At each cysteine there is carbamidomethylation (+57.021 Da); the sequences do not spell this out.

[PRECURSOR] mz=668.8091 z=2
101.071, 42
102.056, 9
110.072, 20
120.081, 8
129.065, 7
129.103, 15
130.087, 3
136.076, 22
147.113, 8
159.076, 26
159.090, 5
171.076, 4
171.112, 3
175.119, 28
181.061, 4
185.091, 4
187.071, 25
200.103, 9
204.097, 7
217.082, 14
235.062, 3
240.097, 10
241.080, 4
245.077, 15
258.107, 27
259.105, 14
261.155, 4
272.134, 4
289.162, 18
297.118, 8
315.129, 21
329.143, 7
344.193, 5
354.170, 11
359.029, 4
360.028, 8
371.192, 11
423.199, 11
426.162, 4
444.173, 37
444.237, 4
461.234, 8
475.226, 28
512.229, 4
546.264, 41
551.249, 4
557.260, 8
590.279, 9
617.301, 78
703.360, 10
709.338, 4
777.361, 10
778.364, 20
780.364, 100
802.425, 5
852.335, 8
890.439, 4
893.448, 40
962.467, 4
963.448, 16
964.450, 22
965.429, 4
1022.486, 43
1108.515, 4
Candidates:
1. DAQELYAAGENR - 0.99
PTMs: none; Formula: C55H85N17O22; Cleavages seen: 9 of 11; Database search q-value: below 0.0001
Peak assignments: y7 at 780.364; y6 at 617.301; y9 at 1022.486; immonium Q at 101.071; y5 at 546.264; y8 at 893.448; b4 at 444.173; y4 at 475.226; y1 at 175.119; internal QE at 258.107; a2 at 159.076; b2 at 187.071; immonium Y at 136.076; b3 at 315.129; y2 at 289.162; internal QEL at 371.192; internal QE-H2O at 240.097; internal AQ at 200.103; immonium E at 102.056; b5 at 557.260; b3-H2O at 297.118; internal AG at 129.065; internal AQE at 329.143; y2-NH3 at 272.134; b4-H2O at 426.162

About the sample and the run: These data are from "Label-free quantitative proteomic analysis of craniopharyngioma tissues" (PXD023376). The sample derives from Homo sapiens. Conditions of this sample: material: tumor tissue; clinical group: papillary craniopharyngioma. Digestion enzyme: trypsin. Mass spectrometer: Q Exactive Plus. Fragmentation method: HCD.